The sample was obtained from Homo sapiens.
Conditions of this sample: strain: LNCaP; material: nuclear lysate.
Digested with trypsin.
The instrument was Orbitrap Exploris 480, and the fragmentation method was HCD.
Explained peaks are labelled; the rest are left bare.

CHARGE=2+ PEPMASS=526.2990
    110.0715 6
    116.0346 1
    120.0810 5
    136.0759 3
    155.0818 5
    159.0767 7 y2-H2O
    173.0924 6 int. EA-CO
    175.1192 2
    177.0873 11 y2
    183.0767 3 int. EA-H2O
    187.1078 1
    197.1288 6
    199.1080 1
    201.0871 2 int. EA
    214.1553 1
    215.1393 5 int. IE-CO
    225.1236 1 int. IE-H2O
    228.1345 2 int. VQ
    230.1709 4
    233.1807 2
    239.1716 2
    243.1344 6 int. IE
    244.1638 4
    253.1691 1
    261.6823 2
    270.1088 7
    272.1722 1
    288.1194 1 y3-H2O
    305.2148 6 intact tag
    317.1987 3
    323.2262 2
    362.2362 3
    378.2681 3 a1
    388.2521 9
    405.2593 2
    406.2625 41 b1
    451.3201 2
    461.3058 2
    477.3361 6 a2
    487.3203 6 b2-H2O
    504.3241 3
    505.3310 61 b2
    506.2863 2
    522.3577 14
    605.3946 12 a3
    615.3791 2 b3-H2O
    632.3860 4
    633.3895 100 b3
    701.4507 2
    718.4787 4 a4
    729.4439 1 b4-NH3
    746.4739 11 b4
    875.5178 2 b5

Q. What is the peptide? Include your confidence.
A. [+304.2071]-TVQIEAS (0.95)

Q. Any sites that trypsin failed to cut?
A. No site was missed.

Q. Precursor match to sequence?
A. Expected m/z 526.3014; deviation -4.5 ppm.